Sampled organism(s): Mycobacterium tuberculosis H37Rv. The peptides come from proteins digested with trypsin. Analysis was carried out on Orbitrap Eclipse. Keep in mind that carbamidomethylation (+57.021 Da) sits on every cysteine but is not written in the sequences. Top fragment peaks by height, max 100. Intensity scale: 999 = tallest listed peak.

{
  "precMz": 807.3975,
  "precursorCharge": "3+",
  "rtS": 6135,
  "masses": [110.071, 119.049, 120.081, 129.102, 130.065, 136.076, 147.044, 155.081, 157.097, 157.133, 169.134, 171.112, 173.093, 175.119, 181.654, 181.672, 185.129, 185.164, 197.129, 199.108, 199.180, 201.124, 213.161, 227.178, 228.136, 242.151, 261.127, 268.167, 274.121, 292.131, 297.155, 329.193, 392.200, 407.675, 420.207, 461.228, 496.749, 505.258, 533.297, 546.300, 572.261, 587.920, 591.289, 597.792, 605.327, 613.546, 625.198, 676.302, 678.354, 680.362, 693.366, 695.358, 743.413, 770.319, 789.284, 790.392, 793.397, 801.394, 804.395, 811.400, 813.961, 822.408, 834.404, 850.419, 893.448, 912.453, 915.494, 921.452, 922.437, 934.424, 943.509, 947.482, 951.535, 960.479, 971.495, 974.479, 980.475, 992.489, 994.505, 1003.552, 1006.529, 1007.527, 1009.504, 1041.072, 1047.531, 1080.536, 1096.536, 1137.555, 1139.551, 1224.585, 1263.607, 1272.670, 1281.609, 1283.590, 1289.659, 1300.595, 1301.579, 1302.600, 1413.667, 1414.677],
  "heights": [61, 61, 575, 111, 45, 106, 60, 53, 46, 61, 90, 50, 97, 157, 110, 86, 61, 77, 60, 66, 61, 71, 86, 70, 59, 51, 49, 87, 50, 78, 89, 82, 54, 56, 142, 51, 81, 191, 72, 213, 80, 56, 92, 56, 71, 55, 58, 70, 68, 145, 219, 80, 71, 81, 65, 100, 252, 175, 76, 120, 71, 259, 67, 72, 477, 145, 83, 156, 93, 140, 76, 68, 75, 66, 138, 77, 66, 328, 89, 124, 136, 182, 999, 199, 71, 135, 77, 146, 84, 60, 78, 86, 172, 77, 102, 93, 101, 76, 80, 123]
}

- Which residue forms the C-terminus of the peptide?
  K, that is, lysine.

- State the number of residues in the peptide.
  24 residues long.

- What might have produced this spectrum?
  ATMDKFVGAAFGSGAPTMFLSGEK
Confidence: 0.90
Alternative assignments: none

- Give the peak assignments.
  1009.504,y9
120.081,F immonium
992.489,b10
793.397,b7
505.258,y9^2
801.394,parent-H2O^3
1281.609,y13
921.452,b9
1137.555,y11
680.362,y6
912.453,y8
420.207,y4
1080.536,y10
811.400,y7
129.102,y1-H2O
173.093,b2
1139.551,b11
496.749,b10^2
292.131,internal FGS
1263.607,y13-H2O
1283.590,b13
974.479,b10-H2O
850.419,b8
533.297,y5
676.302,b6-H2O
1224.585,y12
228.136,internal VGA
392.200,internal MFL
155.081,b2-H2O
461.228,b9^2
274.121,internal FGS-H2O

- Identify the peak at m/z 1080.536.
  Assignment for m/z 1080.536: y10, i.e. the last 10 residues (APTMFLSGEK), charge 1+.

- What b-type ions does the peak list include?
  b2, b7, b8, b9, b10, b11 and b13.